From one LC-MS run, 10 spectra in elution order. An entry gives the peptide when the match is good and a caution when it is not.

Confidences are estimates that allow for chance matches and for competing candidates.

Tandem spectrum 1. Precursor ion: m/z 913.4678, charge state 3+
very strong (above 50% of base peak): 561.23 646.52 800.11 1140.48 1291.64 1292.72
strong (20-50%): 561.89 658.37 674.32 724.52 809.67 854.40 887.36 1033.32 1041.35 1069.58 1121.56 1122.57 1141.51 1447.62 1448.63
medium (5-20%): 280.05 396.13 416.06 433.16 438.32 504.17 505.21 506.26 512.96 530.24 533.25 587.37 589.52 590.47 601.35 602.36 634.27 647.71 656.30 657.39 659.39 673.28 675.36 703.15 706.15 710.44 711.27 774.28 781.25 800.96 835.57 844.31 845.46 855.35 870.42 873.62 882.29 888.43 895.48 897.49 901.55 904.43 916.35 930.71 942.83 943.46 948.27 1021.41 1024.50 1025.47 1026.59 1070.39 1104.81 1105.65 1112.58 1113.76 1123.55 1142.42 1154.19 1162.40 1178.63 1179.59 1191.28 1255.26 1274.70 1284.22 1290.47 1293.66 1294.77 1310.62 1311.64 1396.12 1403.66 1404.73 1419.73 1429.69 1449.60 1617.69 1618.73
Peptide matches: {"[TMT6plex]-GENGSP[Oxidation]GAPGAP[Oxidation]GHP[Oxidation]GPP[Oxidation]GPVGPAGK[TMT6plex]": "fair, 65%", "[TMT6plex]-GENGSPGAP[Oxidation]GAP[Oxidation]GHP[Oxidation]GPP[Oxidation]GPVGPAGK[TMT6plex]": "speculative, 5%"}
Ions assigned (top candidate):
433.16	y2
530.24	b3
561.23	y10²⁺
587.37	b4
601.35	y4
602.36	y4 13C
646.52	y12²⁺
658.37	y5
659.39	y5 13C
674.32	b5
675.36	b5 13C
724.52	b14²⁺
800.11	y15²⁺
809.67	b16²⁺
835.57	y16²⁺
844.31	b7
845.46	b7 13C
854.40	y7
855.35	y7 13C
887.36	a8
942.83	b19²⁺
1024.50	y9
1025.47	y9 13C
1033.32	y21²⁺
1069.58	b22²⁺ or b10
1121.56	y10
1122.57	y10 13C
1140.48	b11
1141.51	b11 13C
1162.40	y24²⁺
1178.63	y11
1274.70	y12-NH3
1291.64	y12
1292.72	y12 13C
1310.62	b13
1311.64	b13 13C
1429.69	b14-H2O
1447.62	b14
1448.63	b14 13C
1617.69	b16
1618.73	b16 13C

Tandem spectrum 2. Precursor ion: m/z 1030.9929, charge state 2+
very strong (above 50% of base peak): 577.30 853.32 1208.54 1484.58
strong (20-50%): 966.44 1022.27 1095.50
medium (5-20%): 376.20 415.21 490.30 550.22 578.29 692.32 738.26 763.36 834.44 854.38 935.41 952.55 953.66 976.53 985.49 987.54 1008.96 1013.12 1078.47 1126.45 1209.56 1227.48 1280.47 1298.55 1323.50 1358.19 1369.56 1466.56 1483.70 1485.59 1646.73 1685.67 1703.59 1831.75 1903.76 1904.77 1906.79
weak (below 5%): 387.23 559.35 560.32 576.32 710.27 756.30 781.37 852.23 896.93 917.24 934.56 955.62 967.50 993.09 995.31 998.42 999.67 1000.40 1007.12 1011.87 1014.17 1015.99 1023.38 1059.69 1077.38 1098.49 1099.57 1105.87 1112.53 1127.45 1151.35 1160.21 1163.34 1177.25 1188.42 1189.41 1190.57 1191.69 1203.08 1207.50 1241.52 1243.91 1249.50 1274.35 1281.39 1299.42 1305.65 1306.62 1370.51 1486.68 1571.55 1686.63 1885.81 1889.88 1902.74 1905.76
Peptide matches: {"[TMT6plex]-GQYC[Carbamidomethyl]DIC[Carbamidomethyl]TAAN[Deamidated]SNK[TMT6plex]": "firm, 99%"}
Ions assigned:
376.20	y1
387.23	a2
415.21	b2
490.30	y2
550.22	a3
559.35	y3-H2O
577.30	y3
578.29	b3
692.32	y4
710.27	a4
738.26	b4
763.36	y5
834.44	y6
853.32	b5
854.38	b5 13C
935.41	y7
966.44	b6
967.50	b6 13C
1022.27	precursor-H2O²⁺
1077.38	y8-H2O
1078.47	y8-NH3
1095.50	y8
1098.49	a7
1126.45	b7
1127.45	b7 13C
1190.57	y9-H2O
1191.69	y9-H2O 13C
1208.54	y9
1209.56	y9 13C
1227.48	b8
1280.47	b9-H2O
1281.39	b9-H2O 13C
1298.55	b9
1299.42	b9 13C
1305.65	y10-H2O
1323.50	y10
1369.56	b10
1370.51	b10 13C
1483.70	y11
1484.58	b11
1485.59	b11 13C
1571.55	b12
1646.73	y12
1685.67	b13
1686.63	b13 13C

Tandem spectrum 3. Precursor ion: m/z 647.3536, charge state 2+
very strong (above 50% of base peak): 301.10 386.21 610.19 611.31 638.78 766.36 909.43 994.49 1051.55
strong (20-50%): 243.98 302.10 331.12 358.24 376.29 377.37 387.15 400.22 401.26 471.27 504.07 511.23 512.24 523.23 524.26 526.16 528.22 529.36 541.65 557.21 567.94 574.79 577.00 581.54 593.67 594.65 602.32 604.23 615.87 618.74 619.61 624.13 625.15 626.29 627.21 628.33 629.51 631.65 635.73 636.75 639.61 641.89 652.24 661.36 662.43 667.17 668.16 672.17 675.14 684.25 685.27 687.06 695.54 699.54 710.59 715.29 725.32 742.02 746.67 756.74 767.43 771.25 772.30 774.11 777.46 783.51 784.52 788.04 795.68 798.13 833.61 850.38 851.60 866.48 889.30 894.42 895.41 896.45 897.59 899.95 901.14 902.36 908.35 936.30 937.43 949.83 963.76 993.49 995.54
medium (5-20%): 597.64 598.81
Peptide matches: {"NDQAVGVSFK[TMT6plex]": "good, 95%"}
Ions assigned:
358.24	y1-H2O or b3
376.29	y1
511.23	b5-NH3
523.23	y2
528.22	b5
610.19	y3
684.25	b7
766.36	y5
771.25	b8
936.30	y7

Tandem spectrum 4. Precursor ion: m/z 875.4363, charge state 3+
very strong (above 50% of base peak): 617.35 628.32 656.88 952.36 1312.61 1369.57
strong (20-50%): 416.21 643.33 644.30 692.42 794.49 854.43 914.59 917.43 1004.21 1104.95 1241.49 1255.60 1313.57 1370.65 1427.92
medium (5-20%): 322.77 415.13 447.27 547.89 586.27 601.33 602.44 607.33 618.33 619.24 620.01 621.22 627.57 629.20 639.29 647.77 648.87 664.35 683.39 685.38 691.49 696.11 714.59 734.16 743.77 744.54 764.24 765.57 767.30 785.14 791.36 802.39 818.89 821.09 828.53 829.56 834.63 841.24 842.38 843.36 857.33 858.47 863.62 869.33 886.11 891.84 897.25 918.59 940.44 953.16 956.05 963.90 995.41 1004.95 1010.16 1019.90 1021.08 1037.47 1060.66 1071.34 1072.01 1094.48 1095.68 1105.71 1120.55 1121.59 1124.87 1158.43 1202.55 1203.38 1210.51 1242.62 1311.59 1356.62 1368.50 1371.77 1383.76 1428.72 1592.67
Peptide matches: {"[TMT6plex]-GEP[Oxidation]GPP[Oxidation]GP[Oxidation]AGFAGPP[Oxidation]GADGQP[Oxidation]GAK[TMT6plex]": "tentative, 40%", "[TMT6plex]-GEP[Oxidation]GP[Oxidation]P[Oxidation]GPAGFAGPP[Oxidation]GADGQP[Oxidation]GAK[TMT6plex]": "speculative, 30%"}
Ions assigned (top candidate):
416.21	b2
447.27	y2
586.27	b4
617.35	y4
618.33	y4 13C
628.32	y11²⁺
647.77	b12-H2O²⁺ or y12-H2O²⁺
656.88	b12²⁺ or y12²⁺
683.39	b5 or y13-H2O²⁺
685.38	b13²⁺
692.42	y13²⁺
794.49	y15²⁺
802.39	y6
818.89	b16²⁺
854.43	b17²⁺
917.43	y7
918.59	y7 13C
940.44	b19²⁺
1019.90	y20²⁺
1037.47	b9
1094.48	b10
1095.68	b10 13C
1104.95	y22²⁺
1158.43	y10
1241.49	b11
1242.62	b11 13C
1255.60	y11
1312.61	y12 or b12
1369.57	b13
1370.65	b13 13C
1383.76	y13

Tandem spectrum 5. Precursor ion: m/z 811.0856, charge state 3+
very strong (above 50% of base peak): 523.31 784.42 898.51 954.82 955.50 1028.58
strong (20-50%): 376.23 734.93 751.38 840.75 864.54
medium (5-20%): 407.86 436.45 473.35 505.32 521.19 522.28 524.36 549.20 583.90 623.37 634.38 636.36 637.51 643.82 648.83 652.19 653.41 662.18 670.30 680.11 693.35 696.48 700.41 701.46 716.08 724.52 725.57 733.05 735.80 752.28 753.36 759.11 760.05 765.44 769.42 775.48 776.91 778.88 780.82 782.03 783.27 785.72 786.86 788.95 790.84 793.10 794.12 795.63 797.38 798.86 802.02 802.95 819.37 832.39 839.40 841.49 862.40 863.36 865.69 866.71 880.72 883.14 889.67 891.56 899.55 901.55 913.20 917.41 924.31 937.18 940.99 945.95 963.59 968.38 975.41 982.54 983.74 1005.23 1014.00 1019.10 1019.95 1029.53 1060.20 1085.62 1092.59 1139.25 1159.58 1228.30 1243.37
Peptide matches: {"NTHATTHNAYDLEVIDIFK[TMT6plex]": "good, 90%"}
Ions assigned:
376.23	y1
505.32	y2-H2O
523.31	y2
524.36	y2 13C
636.36	y3
637.51	y3 13C
734.93	b13²⁺
751.38	y4
752.28	y4 13C
784.42	b14²⁺
840.75	b15²⁺
864.54	y5
898.51	b16²⁺
954.82	b17²⁺
963.59	y6
1028.58	b18²⁺
1092.59	y7

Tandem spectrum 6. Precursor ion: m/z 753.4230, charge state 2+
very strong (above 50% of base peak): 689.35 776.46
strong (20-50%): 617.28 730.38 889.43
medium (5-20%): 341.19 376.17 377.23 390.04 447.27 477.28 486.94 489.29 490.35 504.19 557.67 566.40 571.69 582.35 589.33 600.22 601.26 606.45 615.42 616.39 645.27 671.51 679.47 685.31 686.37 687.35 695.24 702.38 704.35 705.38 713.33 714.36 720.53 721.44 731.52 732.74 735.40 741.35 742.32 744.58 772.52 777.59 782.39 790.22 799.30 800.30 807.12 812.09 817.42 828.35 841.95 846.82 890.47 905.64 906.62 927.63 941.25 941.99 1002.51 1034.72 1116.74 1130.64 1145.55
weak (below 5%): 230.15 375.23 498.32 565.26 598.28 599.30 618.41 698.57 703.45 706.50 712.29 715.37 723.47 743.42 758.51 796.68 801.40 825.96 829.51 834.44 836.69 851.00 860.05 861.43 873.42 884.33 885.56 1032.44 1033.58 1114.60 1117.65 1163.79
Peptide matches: {"FEINLISPDTK[TMT6plex]": "firm, 99%"}
Ions assigned:
376.17	y1
477.28	y2
504.19	b4
599.30	b5-H2O
600.22	b5-NH3
617.28	b5
618.41	b5 13C
689.35	y4
702.38	a6
712.29	b6-H2O
713.33	b6-NH3
714.36	b6-NH3 13C
730.38	b6
731.52	b6 13C
744.58	precursor-H2O²⁺
776.46	y5
777.59	y5 13C
799.30	b7-H2O
800.30	b7-NH3
801.40	b7-NH3 13C
817.42	b7
889.43	y6
890.47	y6 13C
1002.51	y7
1130.64	b10

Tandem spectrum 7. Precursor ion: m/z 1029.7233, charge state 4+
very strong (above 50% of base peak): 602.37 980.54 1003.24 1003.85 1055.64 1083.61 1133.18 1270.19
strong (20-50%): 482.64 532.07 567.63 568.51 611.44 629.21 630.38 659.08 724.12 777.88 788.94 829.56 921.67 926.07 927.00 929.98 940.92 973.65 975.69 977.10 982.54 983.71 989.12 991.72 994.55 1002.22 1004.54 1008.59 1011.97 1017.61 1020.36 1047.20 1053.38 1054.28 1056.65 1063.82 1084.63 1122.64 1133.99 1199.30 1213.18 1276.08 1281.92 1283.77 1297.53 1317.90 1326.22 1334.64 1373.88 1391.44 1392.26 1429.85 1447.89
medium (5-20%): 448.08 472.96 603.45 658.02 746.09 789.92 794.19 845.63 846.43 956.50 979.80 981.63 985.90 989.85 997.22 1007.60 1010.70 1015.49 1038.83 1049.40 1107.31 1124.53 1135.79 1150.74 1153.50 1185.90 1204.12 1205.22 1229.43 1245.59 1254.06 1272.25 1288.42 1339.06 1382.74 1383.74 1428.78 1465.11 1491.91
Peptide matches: {"[TMT6plex]-LHPEEEVASLLENC[Carbamidomethyl]VC[Carbamidomethyl]PPGTVGFSC[Carbamidomethyl]QDC[Carbamidomethyl]APGYHR as its M+1 isotope": "good, 85%"}
Ions assigned:
611.44	y5-H2O or b9²⁺
846.43	b13²⁺
926.07	b14²⁺
975.69	y8
1003.85	y18²⁺
1055.64	b16²⁺
1063.82	b7
1083.61	y19²⁺
1133.18	y20²⁺
1213.18	y21²⁺
1270.19	y22²⁺
1334.64	y23²⁺
1391.44	y24²⁺
1447.89	y25²⁺ or b11

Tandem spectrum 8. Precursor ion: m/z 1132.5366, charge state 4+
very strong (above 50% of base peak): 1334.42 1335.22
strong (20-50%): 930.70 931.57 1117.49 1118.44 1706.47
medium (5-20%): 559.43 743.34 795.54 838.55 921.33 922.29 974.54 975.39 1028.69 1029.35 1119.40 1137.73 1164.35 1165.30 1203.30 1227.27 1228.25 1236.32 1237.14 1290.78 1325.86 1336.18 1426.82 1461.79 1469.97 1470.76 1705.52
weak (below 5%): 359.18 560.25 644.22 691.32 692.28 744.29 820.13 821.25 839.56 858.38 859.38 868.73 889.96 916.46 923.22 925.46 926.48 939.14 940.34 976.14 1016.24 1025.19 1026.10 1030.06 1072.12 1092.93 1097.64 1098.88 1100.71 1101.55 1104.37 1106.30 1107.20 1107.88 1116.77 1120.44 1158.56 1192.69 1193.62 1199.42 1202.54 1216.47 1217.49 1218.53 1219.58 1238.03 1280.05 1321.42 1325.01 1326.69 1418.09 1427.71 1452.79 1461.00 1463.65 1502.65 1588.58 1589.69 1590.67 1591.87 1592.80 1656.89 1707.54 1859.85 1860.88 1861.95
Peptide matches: {"[TMT6plex]-VEYTPYEEGLHSVDVTYDGSPVPSSPFQVPVTEGC[Carbamidomethyl]DPSR as its M+1 isotope": "good, 85%"}
Ions assigned:
359.18	y3
559.43	y10²⁺
691.32	y6
692.28	y6 13C
921.33	y8
930.70	y17²⁺
974.54	b15²⁺
1028.69	y19²⁺
1072.12	y20²⁺
1117.49	y10
1118.44	y10 13C
1164.35	b18²⁺
1192.69	b19²⁺
1216.47	y11
1217.49	y11 13C
1236.32	b20²⁺
1334.42	b22²⁺
1469.97	b25²⁺
1591.87	b27²⁺
1705.52	b29²⁺
1859.85	y17
1860.88	y17 13C

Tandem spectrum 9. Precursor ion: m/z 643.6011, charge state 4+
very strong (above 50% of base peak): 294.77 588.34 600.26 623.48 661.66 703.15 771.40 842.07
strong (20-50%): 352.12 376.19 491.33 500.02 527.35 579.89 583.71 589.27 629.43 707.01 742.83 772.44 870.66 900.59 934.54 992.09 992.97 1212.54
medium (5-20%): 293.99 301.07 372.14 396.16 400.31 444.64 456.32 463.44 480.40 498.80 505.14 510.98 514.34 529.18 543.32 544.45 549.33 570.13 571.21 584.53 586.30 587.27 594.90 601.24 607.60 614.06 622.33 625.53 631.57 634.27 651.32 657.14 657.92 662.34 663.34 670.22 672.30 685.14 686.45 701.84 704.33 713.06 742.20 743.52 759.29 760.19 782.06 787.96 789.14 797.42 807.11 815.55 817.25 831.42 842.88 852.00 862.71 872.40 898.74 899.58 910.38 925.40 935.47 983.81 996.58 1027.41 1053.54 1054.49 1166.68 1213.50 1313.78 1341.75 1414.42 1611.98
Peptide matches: {"[TMT6plex]-GLELEPGAGLFVAQAGGADPDK[TMT6plex] as its M+1 isotope": "good, 90%"}
Ions assigned:
294.77	y3²⁺
376.19	y1
400.31	b2
480.40	y8²⁺
491.33	y2
544.45	y9²⁺
579.89	y10²⁺
588.34	y3
589.27	y3 13C
629.43	y11²⁺
703.15	y12²⁺ or y4
707.01	b12²⁺
759.29	y13²⁺
771.40	b5
772.44	b5 13C
787.96	y14²⁺
797.42	b14-H2O²⁺
831.42	y6
842.07	b15²⁺
852.00	y16²⁺
870.66	b16²⁺
900.59	y17²⁺
925.40	b7
934.54	b18²⁺
992.09	b19²⁺
996.58	b8
1053.54	b9
1166.68	b10
1313.78	b11

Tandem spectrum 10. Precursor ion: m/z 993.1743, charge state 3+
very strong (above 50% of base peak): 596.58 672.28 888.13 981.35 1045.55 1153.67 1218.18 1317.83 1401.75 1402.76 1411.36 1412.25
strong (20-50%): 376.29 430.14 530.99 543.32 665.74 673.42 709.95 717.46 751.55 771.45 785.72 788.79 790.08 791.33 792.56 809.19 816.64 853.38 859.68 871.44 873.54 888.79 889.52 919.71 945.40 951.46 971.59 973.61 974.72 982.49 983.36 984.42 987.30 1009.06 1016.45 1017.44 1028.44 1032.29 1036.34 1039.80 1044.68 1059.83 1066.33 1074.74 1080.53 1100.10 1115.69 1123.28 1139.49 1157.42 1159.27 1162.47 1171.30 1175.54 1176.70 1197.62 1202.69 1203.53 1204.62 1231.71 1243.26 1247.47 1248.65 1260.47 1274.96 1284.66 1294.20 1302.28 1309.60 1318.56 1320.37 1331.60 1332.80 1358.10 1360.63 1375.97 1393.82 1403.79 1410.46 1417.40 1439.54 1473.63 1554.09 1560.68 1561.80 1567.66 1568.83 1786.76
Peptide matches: unknown

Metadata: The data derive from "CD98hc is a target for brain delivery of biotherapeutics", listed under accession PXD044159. Taxon: Homo sapiens. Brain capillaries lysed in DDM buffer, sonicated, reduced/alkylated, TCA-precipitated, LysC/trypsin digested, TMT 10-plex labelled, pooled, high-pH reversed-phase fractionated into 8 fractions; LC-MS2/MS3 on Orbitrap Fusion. The sample was digested using trypsin. Measured on Orbitrap Fusion (CID). MS2 resolution: low (0.5 m/z tolerance).